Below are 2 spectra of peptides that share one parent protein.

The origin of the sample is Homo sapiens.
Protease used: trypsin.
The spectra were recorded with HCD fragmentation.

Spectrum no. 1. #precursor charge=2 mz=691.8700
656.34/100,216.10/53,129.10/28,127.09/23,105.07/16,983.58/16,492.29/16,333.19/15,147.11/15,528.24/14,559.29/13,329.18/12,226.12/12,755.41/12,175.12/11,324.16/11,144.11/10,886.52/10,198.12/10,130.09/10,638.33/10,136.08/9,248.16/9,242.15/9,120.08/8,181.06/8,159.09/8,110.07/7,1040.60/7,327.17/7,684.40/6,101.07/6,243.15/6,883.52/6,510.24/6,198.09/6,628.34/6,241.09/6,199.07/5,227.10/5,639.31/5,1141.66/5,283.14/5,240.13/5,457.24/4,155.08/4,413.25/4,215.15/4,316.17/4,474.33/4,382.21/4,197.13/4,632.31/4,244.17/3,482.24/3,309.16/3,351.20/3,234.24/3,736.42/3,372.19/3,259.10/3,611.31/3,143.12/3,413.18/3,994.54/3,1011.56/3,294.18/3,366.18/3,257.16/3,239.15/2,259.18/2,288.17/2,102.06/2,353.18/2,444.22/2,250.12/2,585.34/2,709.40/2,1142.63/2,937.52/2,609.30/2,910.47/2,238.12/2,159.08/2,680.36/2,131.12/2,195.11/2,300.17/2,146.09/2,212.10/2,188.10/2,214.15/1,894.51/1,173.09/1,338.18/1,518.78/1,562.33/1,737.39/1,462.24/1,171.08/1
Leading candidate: (carb)-SQLQKVPPEWK
Probability: 0.90
Peak assignments:
y5+ 656.34
y1-H2O+ 129.10
y2+ 333.19
y1+ 147.11
y4+ 559.29
y6+ 755.41
internal PPE 324.16
y1-NH3+ 130.09
y5-H2O+ 638.33
imm. W 159.09
imm. Q 101.07
internal PPEW 510.24
b5+ 628.34
b2-H2O+ 241.09
y5-NH3+ 639.31
y2-NH3+ 316.17
b4-H2O+ 482.24
b3+ 372.19
b2+ 259.10
b5-NH3+ 611.31
internal PEW 413.18
y8-NH3+ 994.54
y8+ 1011.56
internal VPP 294.18
imm. E 102.06
y3-H2O+ 444.22
b6-H2O+ 709.40
y6-H2O+ 737.39
y3+ 462.24

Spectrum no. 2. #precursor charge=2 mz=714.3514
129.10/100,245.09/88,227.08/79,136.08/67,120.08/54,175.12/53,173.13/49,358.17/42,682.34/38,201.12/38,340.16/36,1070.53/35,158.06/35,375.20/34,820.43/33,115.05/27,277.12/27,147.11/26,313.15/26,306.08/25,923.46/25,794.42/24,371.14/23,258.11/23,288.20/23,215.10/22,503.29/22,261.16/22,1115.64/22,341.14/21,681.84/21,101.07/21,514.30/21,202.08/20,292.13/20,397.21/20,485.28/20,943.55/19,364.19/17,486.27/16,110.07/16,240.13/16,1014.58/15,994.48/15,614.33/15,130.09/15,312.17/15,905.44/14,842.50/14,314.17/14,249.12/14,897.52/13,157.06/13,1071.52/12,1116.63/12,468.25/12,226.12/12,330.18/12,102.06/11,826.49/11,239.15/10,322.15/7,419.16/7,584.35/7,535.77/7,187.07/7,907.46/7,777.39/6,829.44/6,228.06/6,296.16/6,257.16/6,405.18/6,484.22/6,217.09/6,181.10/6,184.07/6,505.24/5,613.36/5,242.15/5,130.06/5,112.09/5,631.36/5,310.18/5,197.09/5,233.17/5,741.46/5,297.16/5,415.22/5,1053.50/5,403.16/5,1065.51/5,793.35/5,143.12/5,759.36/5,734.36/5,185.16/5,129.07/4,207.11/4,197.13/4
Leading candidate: (carb)-NSLFEYQKNNK
Probability: 0.99
Peak assignments:
y1-H2O+ 129.10
b2+ 245.09
b2-H2O+ 227.08
imm. Y 136.08
imm. F 120.08
b3+ 358.17
b3-H2O+ 340.16
y8+ 1070.53
b1+ 158.06
y3+ 375.20
y1+ 147.11
y7+ 923.46
y6+ 794.42
y4+ 503.29
y2+ 261.16
b3-NH3+ 341.14
imm. Q 101.07
y4-H2O+ 485.28
y4-NH3+ 486.27
y5-NH3+ 614.33
y1-NH3+ 130.09
y7-H2O+ 905.44
a3+ 330.18
imm. E 102.06
y8++ 535.77
y6-NH3+ 777.39
b2-NH3+ 228.06
a2+ 217.09
b4+ 505.24
a1+ 130.06
y5+ 631.36
b8+ 1053.50

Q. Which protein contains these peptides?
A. Fibrinogen alpha chain (FGA, P02671).

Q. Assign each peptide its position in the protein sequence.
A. NSLFEYQKNNK (90-100), SQLQKVPPEWK (239-249).

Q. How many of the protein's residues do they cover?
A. 22 of 866 amino acid residues (3%).